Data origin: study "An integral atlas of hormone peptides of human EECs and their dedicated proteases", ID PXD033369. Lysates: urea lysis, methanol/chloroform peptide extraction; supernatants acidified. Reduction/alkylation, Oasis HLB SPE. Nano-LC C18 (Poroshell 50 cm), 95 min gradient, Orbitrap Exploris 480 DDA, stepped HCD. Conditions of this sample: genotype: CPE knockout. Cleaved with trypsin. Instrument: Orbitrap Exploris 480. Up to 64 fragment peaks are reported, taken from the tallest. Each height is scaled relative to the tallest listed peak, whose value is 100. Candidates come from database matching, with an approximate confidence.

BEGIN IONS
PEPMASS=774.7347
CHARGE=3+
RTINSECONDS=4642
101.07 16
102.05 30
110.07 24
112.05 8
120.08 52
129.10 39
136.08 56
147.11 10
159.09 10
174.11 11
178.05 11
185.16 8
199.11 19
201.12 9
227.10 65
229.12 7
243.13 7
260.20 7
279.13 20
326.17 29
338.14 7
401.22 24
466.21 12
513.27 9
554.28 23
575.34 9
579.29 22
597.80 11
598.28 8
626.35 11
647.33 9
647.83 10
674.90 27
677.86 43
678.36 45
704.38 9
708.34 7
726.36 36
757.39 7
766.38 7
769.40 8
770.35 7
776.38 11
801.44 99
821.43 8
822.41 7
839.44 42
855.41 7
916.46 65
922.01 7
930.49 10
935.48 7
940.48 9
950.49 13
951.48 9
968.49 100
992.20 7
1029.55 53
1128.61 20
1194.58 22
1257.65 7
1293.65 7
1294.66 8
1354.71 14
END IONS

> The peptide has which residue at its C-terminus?
Residue: lysine (K).

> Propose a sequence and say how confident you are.
EAHQLFLEPEVLDPESVELK, probability 99%

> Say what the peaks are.
147.11 = y1, 260.20 = y2, 575.34 = y5, 704.38 = y6, 801.44 = y7, 401.22 = y7^2, 916.46 = y8, 1029.55 = y9, 1128.61 = y10, 1257.65 = y11, 1354.71 = y12, 677.86 = y12^2, 466.21 = b4, 579.29 = b5, 726.36 = b6, 839.44 = b7, 968.49 = b8, 1194.58 = b10, 597.80 = b10^2, 1293.65 = b11, 647.33 = b11^2, 129.10 = y1-H2O, 708.34 = b6-H2O, 821.43 = b7-H2O, 822.41 = b7-NH3, 102.05 = a1, 199.11 = internal EP-CO, 201.12 = internal EV-CO, 227.10 = internal EP, 229.12 = internal EV, 243.13 = internal LE, 326.17 = internal PEV, 554.28 = internal PEVLD, 101.07 = Q immonium, 110.07 = H immonium, 120.08 = F immonium, 647.83 = b11^2 isotope, 678.36 = y12^2 isotope, 1294.66 = b11 isotope

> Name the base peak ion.
Assignment for m/z 968.49: b8, i.e. the first 8 residues (EAHQLFLE), charge 1+.

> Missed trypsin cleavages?
None were missed.

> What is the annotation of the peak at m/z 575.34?
Ion: y5. m/z: 575.34. Corresponds to the last 5 residues (SVELK), charge 1+.

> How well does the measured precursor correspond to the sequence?
Calc. m/z 774.7336, error +1.4 ppm.